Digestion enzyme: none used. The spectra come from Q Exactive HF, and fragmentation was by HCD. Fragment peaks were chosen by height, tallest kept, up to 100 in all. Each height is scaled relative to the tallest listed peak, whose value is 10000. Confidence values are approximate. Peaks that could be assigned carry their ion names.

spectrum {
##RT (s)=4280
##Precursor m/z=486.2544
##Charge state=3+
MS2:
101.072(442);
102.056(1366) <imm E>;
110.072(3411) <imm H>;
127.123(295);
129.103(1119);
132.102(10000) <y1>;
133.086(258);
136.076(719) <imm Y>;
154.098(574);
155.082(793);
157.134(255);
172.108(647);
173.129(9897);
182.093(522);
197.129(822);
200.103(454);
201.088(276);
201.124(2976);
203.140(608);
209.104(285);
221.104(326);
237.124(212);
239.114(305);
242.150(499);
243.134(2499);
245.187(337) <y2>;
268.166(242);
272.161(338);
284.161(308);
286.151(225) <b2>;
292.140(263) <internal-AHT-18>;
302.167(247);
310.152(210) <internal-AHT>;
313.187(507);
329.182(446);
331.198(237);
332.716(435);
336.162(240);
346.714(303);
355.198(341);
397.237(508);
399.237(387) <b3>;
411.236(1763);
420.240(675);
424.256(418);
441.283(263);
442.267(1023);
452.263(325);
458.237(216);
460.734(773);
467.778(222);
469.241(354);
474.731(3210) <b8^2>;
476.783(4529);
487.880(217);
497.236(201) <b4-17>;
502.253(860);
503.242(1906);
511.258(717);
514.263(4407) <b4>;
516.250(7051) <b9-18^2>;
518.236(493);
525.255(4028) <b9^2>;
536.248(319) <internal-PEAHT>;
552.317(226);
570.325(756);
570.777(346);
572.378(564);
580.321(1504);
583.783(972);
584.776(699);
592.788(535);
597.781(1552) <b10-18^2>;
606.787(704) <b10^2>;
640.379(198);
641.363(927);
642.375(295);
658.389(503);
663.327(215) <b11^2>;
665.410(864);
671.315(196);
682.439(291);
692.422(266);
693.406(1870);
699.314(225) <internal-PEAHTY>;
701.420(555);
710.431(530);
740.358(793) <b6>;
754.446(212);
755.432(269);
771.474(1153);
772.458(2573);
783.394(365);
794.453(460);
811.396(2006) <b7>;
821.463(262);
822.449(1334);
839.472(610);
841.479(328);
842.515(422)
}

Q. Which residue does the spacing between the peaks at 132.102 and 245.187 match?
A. The interval measures 113.085 and matches leucine or isoleucine (L/I), residue mass 113.084.

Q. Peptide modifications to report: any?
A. No modification to report.

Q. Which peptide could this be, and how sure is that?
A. RELDPEAHTYIL - 99%

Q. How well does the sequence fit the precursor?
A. A theoretical m/z of 486.2525 puts the error at +3.8 ppm.

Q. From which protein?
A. Melanoma-associated antigen E1 (MAGEE1, Q9HCI5), residues 549 to 560.

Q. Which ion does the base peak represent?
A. The m/z 132.102 peak is y1, meaning the last residue (L), charge 1+.

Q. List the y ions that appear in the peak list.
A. y1 and y2.